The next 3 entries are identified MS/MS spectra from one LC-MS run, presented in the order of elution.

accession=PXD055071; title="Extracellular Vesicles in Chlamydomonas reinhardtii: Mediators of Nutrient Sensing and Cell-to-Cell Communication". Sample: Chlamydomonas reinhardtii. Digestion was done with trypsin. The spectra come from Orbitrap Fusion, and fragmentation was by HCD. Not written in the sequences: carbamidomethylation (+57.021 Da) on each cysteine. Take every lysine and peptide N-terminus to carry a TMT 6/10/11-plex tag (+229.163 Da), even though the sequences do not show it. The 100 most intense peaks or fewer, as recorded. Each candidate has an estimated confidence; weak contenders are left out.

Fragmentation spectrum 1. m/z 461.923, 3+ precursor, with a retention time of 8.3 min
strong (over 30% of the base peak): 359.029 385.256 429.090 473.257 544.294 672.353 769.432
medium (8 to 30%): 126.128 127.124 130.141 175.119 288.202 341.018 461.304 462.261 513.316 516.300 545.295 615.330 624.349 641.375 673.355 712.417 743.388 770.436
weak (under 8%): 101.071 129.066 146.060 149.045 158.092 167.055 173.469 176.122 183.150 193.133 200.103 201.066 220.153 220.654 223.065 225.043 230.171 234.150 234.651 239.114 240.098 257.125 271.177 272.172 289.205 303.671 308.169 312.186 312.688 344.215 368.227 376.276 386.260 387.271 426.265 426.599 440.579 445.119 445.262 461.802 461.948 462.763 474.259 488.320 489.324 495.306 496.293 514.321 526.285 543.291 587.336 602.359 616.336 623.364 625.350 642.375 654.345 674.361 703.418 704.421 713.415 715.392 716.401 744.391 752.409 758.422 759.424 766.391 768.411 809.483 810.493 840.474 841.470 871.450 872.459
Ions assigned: [(175.119, "y1 +R"), (288.202, "y2 +L"), (385.256, "y3 +P"), (193.133, "y3²⁺"), (513.316, "y4 +Q"), (641.375, "y5 +Q"), (712.417, "y6 +A"), (769.432, "y7 +G"), (840.474, "y8 +A"), (344.215, "b2 +GG"), (473.257, "b3 +E"), (544.294, "b4 +A"), (615.330, "b5 +A"), (672.353, "b6 +G"), (743.388, "b7 +A"), (871.450, "b8 +Q"), (158.092, "y1-NH3"), (271.177, "y2-NH3"), (368.227, "y3-NH3"), (495.306, "y4-H2O"), (496.293, "y4-NH3"), (624.349, "y5-NH3"), (752.409, "y7-NH3"), (526.285, "b4-H2O"), (654.345, "b6-H2O"), (445.262, "a3"), (516.300, "a4"), (587.336, "a5"), (715.392, "a7"), (129.066, "internal AG"), (200.103, "internal AQ"), (257.125, "internal QQ"), (101.071, "immonium Q"), (230.171, "whole tag"), (126.128, "reporter ion"), (127.124, "reporter ion"), (130.141, "reporter ion"), (176.122, "y1 M+1"), (289.205, "y2 M+1"), (386.260, "y3 M+1"), (474.259, "b3 M+1"), (514.321, "y4 M+1"), (545.295, "b4 M+1"), (616.336, "b5 M+1"), (625.350, "y5-NH3 M+1"), (642.375, "y5 M+1"), (673.355, "b6 M+1"), (674.361, "b6 M+2"), (713.415, "y6 M+1"), (716.401, "a7 M+1"), (744.391, "b7 M+1"), (770.436, "y7 M+1"), (872.459, "b8 M+1")]
Candidate: GGEAAGAQQPLR
Confidence: almost certain
Mods: only the fixed ones | Calculated mass: 1382.7469 Da | Cleavages seen: 10 of 11 | Source protein: RRM domain-containing protein (CHLRE_06g278239v5, A8J8W6) | Protein positions: 110-121 | Neutral mass: 1382.747 Da

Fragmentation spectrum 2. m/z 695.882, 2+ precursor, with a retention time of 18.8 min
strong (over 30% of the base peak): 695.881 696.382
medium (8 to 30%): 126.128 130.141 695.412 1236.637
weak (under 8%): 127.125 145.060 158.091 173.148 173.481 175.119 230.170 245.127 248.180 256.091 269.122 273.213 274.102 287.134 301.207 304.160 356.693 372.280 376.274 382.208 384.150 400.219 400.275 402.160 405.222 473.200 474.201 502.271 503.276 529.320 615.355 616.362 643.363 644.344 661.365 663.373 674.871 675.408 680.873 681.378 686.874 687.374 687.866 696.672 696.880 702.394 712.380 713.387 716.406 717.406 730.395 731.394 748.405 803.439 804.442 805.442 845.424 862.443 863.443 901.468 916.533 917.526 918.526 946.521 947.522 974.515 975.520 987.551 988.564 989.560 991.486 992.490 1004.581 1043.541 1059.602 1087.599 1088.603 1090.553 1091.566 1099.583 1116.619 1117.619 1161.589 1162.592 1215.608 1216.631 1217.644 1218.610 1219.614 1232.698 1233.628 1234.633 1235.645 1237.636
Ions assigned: [(175.119, "y1 +R"), (304.160, "y2 +E"), (661.365, "y5 +PFL"), (748.405, "y6 +S"), (862.443, "y7 +N"), (991.486, "y8 +E"), (1090.553, "y9 +V"), (301.207, "b1 +A"), (400.275, "b2 +V"), (529.320, "b3 +E"), (643.363, "b4 +N"), (730.395, "b5 +S"), (974.515, "b7 +PF"), (1087.599, "b8 +L"), (1216.631, "b9 +E"), (158.091, "y1-NH3"), (287.134, "y2-NH3"), (400.219, "y3-NH3"), (644.344, "y5-NH3"), (845.424, "y7-NH3"), (712.380, "b5-H2O"), (273.213, "a1"), (372.280, "a2"), (702.394, "a5"), (946.521, "a7"), (1059.602, "a8"), (686.874, "parent-H2O²⁺"), (687.374, "parent-NH3²⁺"), (695.881, "parent²⁺"), (245.127, "internal PF"), (230.170, "whole tag"), (126.128, "reporter ion"), (127.125, "reporter ion"), (130.141, "reporter ion"), (696.382, "parent²⁺ M+1"), (696.880, "parent²⁺ M+2"), (713.387, "b5-H2O M+1"), (731.394, "b5 M+1"), (863.443, "y7 M+1"), (947.522, "a7 M+1"), (975.520, "b7 M+1"), (992.490, "y8 M+1"), (1088.603, "b8 M+1"), (1217.644, "b9 M+1")]
Candidate: AVENSPFLER
Confidence: almost certain
Mods: only the fixed ones | Calculated mass: 1389.7455 Da | Cleavages seen: 8 of 9 | Source protein: Histidine kinase/HSP90-like ATPase domain-containing protein (CHLRE_09g386750v5, A8J1U1) | Protein positions: 474-483 | Neutral mass: 1389.749 Da

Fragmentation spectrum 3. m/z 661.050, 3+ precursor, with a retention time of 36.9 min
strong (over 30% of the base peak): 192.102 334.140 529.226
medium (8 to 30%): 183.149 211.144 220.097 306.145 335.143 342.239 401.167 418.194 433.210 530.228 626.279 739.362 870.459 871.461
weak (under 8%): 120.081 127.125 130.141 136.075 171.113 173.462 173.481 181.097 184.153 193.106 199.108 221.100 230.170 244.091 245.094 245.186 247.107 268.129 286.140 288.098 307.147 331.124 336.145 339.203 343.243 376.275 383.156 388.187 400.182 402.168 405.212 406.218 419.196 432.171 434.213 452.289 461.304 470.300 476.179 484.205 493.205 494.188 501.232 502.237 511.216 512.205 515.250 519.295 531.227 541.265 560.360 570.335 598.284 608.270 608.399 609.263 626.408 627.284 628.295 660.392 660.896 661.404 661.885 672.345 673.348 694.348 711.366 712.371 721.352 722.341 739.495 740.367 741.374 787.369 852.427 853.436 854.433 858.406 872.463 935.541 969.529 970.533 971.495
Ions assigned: [(672.345, "y6"), (787.369, "y7 +D"), (858.406, "y8 +A"), (971.495, "y9 +I"), (626.408, "b4"), (739.495, "b5 +L"), (608.399, "b4-H2O"), (230.170, "whole tag"), (127.125, "reporter ion"), (130.141, "reporter ion"), (673.348, "y6 M+1")]
Candidate: LVPSLLSAIADPNNATR
Confidence: highly likely
Mods: only the fixed ones | Calculated mass: 1980.1207 Da | Cleavages seen: 6 of 16 | Source protein: TOG domain-containing protein (CHLRE_01g015600v5, A0A2K3E5R0) | Protein positions: 1577-1593 | Neutral mass: 1980.128 Da